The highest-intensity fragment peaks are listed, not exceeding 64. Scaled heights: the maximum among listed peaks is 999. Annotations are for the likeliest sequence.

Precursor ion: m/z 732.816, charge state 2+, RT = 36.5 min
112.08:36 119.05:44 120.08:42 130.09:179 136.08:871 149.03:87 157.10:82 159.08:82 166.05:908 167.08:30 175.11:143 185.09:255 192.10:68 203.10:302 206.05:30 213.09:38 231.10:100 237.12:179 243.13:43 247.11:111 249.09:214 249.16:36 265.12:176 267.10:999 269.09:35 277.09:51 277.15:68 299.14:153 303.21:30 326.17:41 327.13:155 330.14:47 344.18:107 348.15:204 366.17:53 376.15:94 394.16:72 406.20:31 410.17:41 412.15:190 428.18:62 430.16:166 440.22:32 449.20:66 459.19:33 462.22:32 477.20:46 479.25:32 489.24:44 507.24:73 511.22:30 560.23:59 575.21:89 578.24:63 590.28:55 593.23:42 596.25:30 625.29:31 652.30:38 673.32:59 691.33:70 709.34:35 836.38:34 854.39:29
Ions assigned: 166.05 -> y1 +M[Oxidation], 267.10 -> y2 +T, 430.16 -> y3 +Y, 593.23 -> y4 +Y, 203.10 -> b2 +TT, 366.17 -> b3 +Y, 596.25 -> b5 +TE, 709.34 -> b6 +L, 249.09 -> y2-H2O, 412.15 -> y3-H2O, 575.21 -> y4-H2O, 185.09 -> b2-H2O, 348.15 -> b3-H2O, 449.20 -> b4-H2O, 578.24 -> b5-H2O, 691.33 -> b6-H2O, 854.39 -> b7-H2O, 175.11 -> a2, 213.09 -> int. TE-H2O, 231.10 -> int. TE, 237.12 -> int. TY-CO, 243.13 -> int. EL, 247.11 -> int. TY-H2O, 249.16 -> int. LY-CO, 265.12 -> int. TY, 277.15 -> int. LY, 299.14 -> int. YY-CO, 326.17 -> int. TEL-H2O, 327.13 -> int. YY, 344.18 -> int. TEL, 376.15 -> int. YTE-H2O, 394.16 -> int. YTE, 406.20 -> int. ELY, 410.17 -> int. YYT-H2O, 428.18 -> int. YYT, 440.22 -> int. LYY, 507.24 -> int. YTEL, 136.08 -> Imm-Y
Sequences that fit:
1) TTYTELYYYTM[Oxidation], very strong, 99%
Mods: oxidation on M11
Molecular formula: C68H93N11O23S
Intensity explained: 83%
Cleavages seen: 8 of 10
Measured neutral mass: 1463.617 Da
Termini: one end was not made by the enzyme
Stretches of unproven order: T4-E5

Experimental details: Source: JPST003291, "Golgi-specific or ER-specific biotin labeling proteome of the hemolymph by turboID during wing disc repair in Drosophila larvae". The sample analysed here came from Drosophila melanogaster. Recorded for this sample: material: larval hemolymph; genotype: fat body Mgat2-V5-TurboID (Golgi-targeted); treatment: wing disc ablation. The peptides result from digestion with trypsin. These are HCD spectra acquired on Q Exactive.